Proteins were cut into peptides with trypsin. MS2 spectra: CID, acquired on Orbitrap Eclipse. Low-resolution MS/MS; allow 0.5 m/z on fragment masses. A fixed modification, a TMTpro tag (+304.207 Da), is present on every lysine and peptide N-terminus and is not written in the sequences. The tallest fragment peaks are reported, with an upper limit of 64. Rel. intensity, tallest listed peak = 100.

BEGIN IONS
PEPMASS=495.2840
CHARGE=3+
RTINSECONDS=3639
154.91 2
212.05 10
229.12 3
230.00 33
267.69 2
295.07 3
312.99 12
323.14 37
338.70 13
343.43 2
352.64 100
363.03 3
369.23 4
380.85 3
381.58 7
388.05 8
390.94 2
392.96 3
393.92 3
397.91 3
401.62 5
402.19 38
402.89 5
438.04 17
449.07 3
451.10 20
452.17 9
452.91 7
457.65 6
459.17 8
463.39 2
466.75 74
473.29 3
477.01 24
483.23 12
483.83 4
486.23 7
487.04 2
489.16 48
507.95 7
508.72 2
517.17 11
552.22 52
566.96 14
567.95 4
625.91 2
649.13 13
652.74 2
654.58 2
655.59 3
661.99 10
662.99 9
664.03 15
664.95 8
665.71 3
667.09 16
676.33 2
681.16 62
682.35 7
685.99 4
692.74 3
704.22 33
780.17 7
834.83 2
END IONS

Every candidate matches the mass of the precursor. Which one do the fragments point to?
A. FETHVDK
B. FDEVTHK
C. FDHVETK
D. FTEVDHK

Answer: C
Matched b and y ions: 6 for A, 6 for B, 13 for C and 8 for D.

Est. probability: 99%
Matched peaks: y1 451.10, y2 552.22, y3 681.16, y4 780.17, y5^2 459.17, b2 566.96, b3 704.22, b3^2 352.64, b4^2 402.19, b5^2 466.75, b6^2 or y6^2 517.17, p-H2O^3 489.16, b2 13C 567.95, y3 13C 682.35